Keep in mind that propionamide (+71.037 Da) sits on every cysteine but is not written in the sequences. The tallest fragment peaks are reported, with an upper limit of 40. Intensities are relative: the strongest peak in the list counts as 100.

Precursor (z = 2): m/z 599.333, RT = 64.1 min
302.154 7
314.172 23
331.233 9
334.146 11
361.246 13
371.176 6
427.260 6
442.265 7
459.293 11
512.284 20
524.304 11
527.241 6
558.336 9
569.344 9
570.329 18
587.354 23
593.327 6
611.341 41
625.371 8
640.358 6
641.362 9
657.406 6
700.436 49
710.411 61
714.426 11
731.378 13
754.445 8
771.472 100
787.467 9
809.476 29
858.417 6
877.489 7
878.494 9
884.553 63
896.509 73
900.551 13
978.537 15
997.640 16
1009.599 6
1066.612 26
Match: MGISVVSYTLK [0.99]
Elemental formula: C54H92N12O16S; Calculated monoisotopic mass: 1196.6475 Da; Share of listed intensity explained: 37%; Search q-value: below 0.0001; Source protein: Flotillin-1 (FLOT1, O75955); Protein positions: 142-152; Organism: Homo sapiens; Measured neutral mass: 1196.651 Da; Termini: one end was not made by the enzyme; Order taken from the database: T9-K11
Peak annotations:
896.509	y8
710.411	y6
611.341	y5
809.476	y7
1066.612	y10
361.246	y3
524.304	y4
878.494	y8-H2O
302.154	b3
1009.599	y9
371.176	b4-H2O
593.327	y5-H2O

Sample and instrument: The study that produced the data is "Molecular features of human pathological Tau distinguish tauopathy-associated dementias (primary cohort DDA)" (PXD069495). The specimen is from Homo sapiens. Experimental condition: material: cerebral cortex; clinical group: chronic traumatic encephalopathy; extract: sarkosyl-insoluble fraction. Proteins were digested with trypsin. Instrument | timsTOF Pro.